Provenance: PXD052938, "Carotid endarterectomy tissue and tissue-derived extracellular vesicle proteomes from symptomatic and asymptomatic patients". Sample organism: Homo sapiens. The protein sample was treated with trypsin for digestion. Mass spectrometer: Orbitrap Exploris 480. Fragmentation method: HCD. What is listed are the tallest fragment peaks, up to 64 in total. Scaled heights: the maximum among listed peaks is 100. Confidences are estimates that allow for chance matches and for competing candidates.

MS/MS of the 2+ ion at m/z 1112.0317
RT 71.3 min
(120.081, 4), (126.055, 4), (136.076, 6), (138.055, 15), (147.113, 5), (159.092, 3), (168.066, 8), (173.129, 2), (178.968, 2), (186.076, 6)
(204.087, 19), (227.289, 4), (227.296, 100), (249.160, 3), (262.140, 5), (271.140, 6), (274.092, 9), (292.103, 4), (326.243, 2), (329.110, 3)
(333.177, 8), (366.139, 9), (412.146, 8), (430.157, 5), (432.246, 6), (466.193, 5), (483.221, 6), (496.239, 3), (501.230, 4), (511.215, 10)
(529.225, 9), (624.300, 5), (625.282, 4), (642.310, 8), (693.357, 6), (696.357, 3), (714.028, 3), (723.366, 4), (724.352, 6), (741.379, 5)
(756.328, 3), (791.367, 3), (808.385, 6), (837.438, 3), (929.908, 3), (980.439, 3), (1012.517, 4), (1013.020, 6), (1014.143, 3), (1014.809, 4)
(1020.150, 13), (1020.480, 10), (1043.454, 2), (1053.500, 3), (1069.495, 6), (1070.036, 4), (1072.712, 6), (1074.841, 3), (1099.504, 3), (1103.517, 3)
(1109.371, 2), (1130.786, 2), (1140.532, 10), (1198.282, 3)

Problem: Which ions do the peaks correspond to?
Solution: 147.113 [y1 +K]; 262.140 [y2 +D]; 333.177 [y3 +A]; 432.246 [y4 +V]; 693.357 [y6 +NF]; 808.385 [y7 +D]; 1069.495 [y9 +NF]; 1140.532 [y10 +A]; 430.157 [b4]; 529.225 [b5 +V]; 642.310 [b6 +L]; 741.379 [b7 +V]; 412.146 [b4-H2O]; 511.215 [b5-H2O]; 624.300 [b6-H2O]; 625.282 [b6-NH3]; 723.366 [b7-H2O]; 724.352 [b7-NH3]; 837.438 [b8-NH3]; 501.230 [a5]; 1103.517 [p-NH3^2]; 271.140 [internal-NGV]; 326.243 [internal-LVL]; 120.081 [Imm-F]

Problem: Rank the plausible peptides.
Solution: EENGVLVLNDANFDNFVADK - confident, 99%

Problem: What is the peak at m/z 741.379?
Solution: The identity of the m/z 741.379 peak is b7: the first 7 residues (EENGVLV), charge 1+.

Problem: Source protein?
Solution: Protein disulfide-isomerase A4 (PDIA4, P13667), residues 60 to 79.